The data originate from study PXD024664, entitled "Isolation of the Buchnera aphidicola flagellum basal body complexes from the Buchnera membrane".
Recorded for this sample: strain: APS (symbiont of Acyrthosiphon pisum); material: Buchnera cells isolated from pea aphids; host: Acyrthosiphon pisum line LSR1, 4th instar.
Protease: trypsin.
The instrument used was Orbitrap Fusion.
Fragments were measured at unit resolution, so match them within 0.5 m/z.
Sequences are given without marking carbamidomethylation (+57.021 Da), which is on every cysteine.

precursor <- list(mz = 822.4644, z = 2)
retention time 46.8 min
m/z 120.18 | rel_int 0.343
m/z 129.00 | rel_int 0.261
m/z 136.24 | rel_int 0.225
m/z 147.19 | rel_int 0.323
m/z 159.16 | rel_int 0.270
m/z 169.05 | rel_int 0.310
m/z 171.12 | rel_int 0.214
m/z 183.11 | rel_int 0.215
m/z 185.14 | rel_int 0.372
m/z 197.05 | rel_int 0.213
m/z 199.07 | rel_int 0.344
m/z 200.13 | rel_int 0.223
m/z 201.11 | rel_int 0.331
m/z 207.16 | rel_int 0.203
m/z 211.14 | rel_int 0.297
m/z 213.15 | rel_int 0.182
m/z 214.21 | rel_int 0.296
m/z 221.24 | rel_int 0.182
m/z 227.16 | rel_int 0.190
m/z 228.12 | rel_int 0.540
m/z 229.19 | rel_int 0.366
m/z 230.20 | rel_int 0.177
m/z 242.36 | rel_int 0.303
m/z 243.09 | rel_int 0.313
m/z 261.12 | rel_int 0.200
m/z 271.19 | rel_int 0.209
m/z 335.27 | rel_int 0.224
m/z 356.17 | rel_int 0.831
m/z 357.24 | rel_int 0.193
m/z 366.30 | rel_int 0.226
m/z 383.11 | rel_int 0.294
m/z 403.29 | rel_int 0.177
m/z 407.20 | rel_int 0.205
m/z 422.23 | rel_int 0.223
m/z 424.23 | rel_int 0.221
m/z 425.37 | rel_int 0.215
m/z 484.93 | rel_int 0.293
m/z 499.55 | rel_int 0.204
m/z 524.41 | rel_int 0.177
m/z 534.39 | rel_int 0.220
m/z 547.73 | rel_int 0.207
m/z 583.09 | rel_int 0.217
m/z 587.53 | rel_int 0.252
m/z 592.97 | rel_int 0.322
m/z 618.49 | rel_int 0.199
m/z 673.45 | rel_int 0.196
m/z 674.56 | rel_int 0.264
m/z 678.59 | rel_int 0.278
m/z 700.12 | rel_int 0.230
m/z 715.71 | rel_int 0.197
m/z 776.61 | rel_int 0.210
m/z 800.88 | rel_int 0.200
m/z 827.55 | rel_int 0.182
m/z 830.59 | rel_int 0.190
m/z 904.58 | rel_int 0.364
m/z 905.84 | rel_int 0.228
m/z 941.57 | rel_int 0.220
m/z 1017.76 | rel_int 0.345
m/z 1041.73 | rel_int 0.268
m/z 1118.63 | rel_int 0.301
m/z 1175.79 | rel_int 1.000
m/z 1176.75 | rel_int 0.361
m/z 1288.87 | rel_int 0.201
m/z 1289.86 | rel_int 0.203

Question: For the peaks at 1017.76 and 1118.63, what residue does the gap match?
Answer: The interval measures 100.87 and matches threonine (T), residue mass 101.05.

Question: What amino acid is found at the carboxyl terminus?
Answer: Lysine (K).

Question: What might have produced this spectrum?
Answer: LNQIGTLTETLEAIK
Probability correct: 0.99

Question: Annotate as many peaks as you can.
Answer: 147.19: y1 | 211.14: b2-NH3 | 228.12: b2 | 242.36: y2-H2O | 356.17: b3 | 357.24: b3+i | 674.56: y6 | 904.58: y8 | 1017.76: y9 | 1118.63: y10 | 1175.79: y11 | 1176.75: y11+i | 1288.87: y12 | 1289.86: y12+i

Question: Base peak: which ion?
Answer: The signal at m/z 1175.79 is annotated y11: the last 11 residues (GTLTETLEAIK), charge 1+.

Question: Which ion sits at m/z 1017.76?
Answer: Identity of m/z 1017.76: y9 - the last 9 residues (LTETLEAIK), charge 1+.